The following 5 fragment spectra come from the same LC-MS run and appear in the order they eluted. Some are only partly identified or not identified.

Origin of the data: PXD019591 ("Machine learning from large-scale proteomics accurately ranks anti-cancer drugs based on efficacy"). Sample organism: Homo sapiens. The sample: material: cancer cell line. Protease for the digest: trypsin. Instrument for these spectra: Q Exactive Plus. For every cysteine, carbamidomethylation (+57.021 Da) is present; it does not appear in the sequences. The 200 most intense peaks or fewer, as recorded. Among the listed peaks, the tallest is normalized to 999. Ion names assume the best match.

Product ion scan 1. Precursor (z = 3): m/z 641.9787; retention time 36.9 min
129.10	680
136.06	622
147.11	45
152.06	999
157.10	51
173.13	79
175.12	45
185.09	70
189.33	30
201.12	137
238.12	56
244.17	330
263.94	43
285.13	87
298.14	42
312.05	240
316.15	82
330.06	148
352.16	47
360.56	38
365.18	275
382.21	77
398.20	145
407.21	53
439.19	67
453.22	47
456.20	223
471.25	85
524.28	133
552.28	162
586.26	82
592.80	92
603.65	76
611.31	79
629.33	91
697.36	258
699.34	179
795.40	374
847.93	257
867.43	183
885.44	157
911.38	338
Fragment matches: 147.11 [y1] | 244.17 [y2] | 911.38 [y9] | 456.20 [y9++] | 201.12 [b2] | 316.15 [b3] | 552.28 [b5] | 699.34 [b6] | 885.44 [b8] | 129.10 [y1-H2O] | 157.10 [y3-H3PO4++] | 471.25 [y5-H3PO4] | 629.33 [y7-H3PO4] | 407.21 [y9-H3PO4++] | 298.14 [b3-H2O] | 867.43 [b8-H2O] | 173.13 [a2] | 524.28 [a5] | 352.16 [int(DVH)] | 439.19 [int(SDVH)]
Peptide: ISDVHFSVKPSASASS[Phospho]PK (confidence 65%) or ISDVHFSVKPSAS[Phospho]ASSPK (confidence 15%) or ISDVHFSVKPSASAS[Phospho]SPK (confidence 15%) or ISDVHFSVKPS[Phospho]ASASSPK (confidence 5%)
Same sequence; the site is what is uncertain.

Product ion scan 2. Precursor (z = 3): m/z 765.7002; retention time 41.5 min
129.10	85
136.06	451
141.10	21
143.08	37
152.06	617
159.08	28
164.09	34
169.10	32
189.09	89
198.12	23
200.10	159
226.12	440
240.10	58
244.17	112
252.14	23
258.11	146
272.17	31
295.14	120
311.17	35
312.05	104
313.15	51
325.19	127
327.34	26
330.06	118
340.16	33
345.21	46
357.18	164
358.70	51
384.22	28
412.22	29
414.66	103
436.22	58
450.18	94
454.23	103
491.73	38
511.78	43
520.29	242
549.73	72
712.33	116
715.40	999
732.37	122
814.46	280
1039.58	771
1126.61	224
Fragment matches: 244.17 [y2] | 345.21 [y3] | 715.40 [y7] | 814.46 [y8] | 1039.58 [y10] | 520.29 [y10++] | 1126.61 [y11] | 189.09 [b2] | 129.10 [y1-H2O] | 511.78 [y10-NH3++] | 258.11 [b3-H3PO4] | 357.18 [b4-H3PO4] | 141.10 [int(PA-CO)] | 143.08 [int(AA)] | 159.08 [int(AS)] | 169.10 [int(PA)] | 198.12 [int(PQ-CO)] | 200.10 [int(QA)] | 226.12 [int(PQ)] | 295.14 [int(SPQ-H2O)] | 313.15 [int(SPQ)] | 325.19 [int(PQV)] | 412.22 [int(SPQV)]
Peptide: STS[Phospho]VSSQAAQAASPQVPATTTPK (confidence 40%) or STSVSS[Phospho]QAAQAASPQVPATTTPK (confidence 20%) or STSVS[Phospho]SQAAQAASPQVPATTTPK (confidence 15%) or S[Phospho]TSVSSQAAQAASPQVPATTTPK (confidence 10%)
Same sequence; the site is what is uncertain.

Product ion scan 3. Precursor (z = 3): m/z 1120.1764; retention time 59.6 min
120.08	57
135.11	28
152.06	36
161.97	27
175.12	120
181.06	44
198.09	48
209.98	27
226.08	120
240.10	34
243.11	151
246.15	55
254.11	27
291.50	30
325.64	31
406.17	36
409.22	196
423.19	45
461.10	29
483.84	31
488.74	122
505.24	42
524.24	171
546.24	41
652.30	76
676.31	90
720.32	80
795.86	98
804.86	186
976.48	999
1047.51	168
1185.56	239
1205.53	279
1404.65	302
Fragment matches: 175.12 [y1] | 246.15 [y2] | 409.22 [y3] | 524.24 [y4] | 652.30 [y5] | 976.48 [y8] | 488.74 [y8++] | 1047.51 [y9] | 243.11 [b2] | 254.11 [y4-NH3++] | 1404.65 [y14-H3PO4] | 226.08 [b2-NH3] | 423.19 [b4-H2O] | 546.24 [b11-H2O++] | 1205.53 [b12-NH3] | 676.31 [b13-H2O++] | 720.32 [b14-NH3++] | 120.08 [F immonium]
Peptide: QNPTVGSHCAGLFSTSVLGGS[Phospho]SSAPNLQDYAR (confidence 35%) or QNPTVGSHCAGLFSTSVLGGSS[Phospho]SAPNLQDYAR (confidence 25%) or QNPTVGSHCAGLFSTSVLGGSSS[Phospho]APNLQDYAR (confidence 15%) or QNPTVGS[Phospho]HCAGLFSTSVLGGSSSAPNLQDYAR (confidence 5%)
Same sequence; the site is what is uncertain.

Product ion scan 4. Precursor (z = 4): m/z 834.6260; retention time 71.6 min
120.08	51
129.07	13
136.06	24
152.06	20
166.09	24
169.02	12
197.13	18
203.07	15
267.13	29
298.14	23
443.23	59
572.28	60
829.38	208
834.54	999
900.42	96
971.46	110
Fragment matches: 443.23 [y5] | 572.28 [y6] | 829.38 [y9] | 900.42 [y10] | 971.46 [y11] | 203.07 [b2] | 298.14 [b3-H2O] | 129.07 [int(AG)] | 120.08 [F immonium]
Peptide: DSLGDFIEHYAQLGPSS[Phospho]PEQLAAGAEEGGGPR (confidence 40%) or DSLGDFIEHYAQLGPS[Phospho]SPEQLAAGAEEGGGPR (confidence 10%) or DSLGDFIEHY[Phospho]AQLGPSSPEQLAAGAEEGGGPR (confidence 5%)
Same sequence; the site is what is uncertain.

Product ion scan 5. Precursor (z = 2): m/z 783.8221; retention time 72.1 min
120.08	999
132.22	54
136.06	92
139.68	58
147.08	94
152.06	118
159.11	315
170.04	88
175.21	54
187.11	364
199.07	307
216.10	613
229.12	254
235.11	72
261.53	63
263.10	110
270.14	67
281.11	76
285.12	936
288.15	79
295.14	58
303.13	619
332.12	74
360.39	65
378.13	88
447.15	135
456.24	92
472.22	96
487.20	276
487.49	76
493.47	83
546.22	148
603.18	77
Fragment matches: 147.08 [y1] | 603.18 [y5] | 229.12 [b2] | 216.10 [y2-H3PO4] | 303.13 [y3-H3PO4] | 270.14 [int(SSI-H2O)] | 288.15 [int(SSI)] | 378.13 [int(DFD)] | 120.08 [F immonium]
Peptide: IDFDSVSSIMASS[Phospho]Q (confidence 80%) or IDFDSVSSIMAS[Phospho]SQ (confidence 5%)
Same sequence; the site is what is uncertain.